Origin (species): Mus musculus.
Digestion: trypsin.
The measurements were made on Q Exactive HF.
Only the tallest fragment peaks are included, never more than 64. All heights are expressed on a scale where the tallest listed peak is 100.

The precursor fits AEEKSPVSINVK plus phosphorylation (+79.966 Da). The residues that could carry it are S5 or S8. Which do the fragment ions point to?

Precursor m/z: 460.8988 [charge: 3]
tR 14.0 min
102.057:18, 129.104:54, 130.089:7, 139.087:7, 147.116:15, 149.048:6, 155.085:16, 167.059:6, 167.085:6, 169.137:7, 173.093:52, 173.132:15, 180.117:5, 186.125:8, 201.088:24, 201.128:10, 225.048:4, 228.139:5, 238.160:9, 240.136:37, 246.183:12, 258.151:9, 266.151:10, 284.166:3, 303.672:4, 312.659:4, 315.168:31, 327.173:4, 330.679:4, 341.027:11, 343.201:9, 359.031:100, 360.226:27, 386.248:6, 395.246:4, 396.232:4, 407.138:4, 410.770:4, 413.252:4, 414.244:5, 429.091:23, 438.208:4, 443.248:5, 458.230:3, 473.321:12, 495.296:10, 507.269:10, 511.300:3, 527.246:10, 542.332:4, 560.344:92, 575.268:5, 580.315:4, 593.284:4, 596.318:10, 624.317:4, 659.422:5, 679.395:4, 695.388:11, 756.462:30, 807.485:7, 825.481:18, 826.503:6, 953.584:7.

Placement on S5 fits y5 at 560.344 and y7 at 756.462; placement on S8 does not. Modification site S5, peptide AEEKS[+79.9663]PVSINVK.

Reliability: 0.99
Peaks accounted for:
immonium E 102.057
y1-H2O 129.104
y1-NH3 130.089
y1 147.116
a2 173.093
b2 201.088
y2 246.183
internal SIN 315.168
y3-NH3 343.201
y3 360.226
y8-H3PO4++ 413.252
b4 458.230
b5-H3PO4 527.246
y5-H2O 542.332
y5 560.344
y7 756.462
y8-H3PO4 825.481
y9-H3PO4 953.584